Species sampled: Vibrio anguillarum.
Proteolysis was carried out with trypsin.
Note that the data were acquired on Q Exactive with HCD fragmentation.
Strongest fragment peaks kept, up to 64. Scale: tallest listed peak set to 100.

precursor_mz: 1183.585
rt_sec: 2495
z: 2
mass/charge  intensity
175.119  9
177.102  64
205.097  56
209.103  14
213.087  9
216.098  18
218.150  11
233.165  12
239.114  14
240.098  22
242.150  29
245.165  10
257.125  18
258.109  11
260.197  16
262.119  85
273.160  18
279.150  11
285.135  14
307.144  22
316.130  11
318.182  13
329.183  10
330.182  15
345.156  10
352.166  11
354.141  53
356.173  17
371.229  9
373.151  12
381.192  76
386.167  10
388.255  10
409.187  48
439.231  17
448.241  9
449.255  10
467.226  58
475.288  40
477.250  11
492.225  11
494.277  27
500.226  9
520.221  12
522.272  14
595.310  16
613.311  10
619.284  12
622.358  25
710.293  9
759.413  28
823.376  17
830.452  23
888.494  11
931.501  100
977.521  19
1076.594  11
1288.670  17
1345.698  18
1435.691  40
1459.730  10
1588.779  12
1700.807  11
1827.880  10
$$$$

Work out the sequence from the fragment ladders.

Precursor record: m/z 1183.585 | charge 2+ | neutral mass 2365.155 Da.

From a start of water plus a proton (19.018), the y ions read from the C-terminal end:
y2 260.197: +241.179 = a gap, perhaps K + L/I
y3 388.255: +128.058 = Q
y4 475.288: +87.033 = S
y5 622.358: +147.070 = F
y6 759.413: +137.055 = H
y7 830.452: +71.039 = A
y8 977.521: +147.069 = F
y9 1076.594: +99.073 = V
y11 1288.670: +212.076 = a gap, perhaps D + P
y12 1345.698: +57.028 = G
y13 1459.730: +114.032 = N
y14 1588.779: +129.049 = E
Taking the last y ion from MH+ leaves 777.38 = a gap of unknown composition

Take a proton (1.007) as the start and read the b series from the N-terminus:
b2 205.097: +204.090 = a gap, perhaps F + G
b3 262.119: +57.022 = G
b4 409.187: +147.068 = F
b5 522.272: +113.085 = L/I

Across the two ladders, b 522.272 to the complement of y 1588.779: 256.12 = a mass that would fit Q + Q

Together the steps give [204.090]GFL[256.12]ENG[212.076]VFAHFSQ[241.179], with each open stretch written as its mass. Any L could be I.

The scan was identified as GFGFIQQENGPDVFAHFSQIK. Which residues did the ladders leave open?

204.090 Da is GF, whose residues add up to 204.090.
256.12 Da is QQ, whose residues add up to 256.117.
212.076 Da is PD, whose residues add up to 212.080.
241.179 Da is IK, whose residues add up to 241.179.
The whole peptide comes to 2365.149 Da, against 2365.155 measured.

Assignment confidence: 99%
Explained peaks: b(3) 262.119; a(4) 381.192; a(2) 177.102; b(2) 205.097; b(4) 409.187; y(4) 475.288; y(6) 759.413; a(5) 494.277; y(5) 622.358; y(7) 830.452; y(8) 977.521; y(12) 1345.698; internal FAH 356.173; y(11) 1288.670; y(2) 260.197; b(5) 522.272; internal GFI 318.182; y(14) 1588.779; internal FGF 352.166; y(9) 1076.594; internal SQI 329.183; y(3) 388.255; y(16)-NH3 1827.880; y(13) 1459.730; internal QQE 386.167; y(3)-NH3 371.229; internal HFSQ 500.226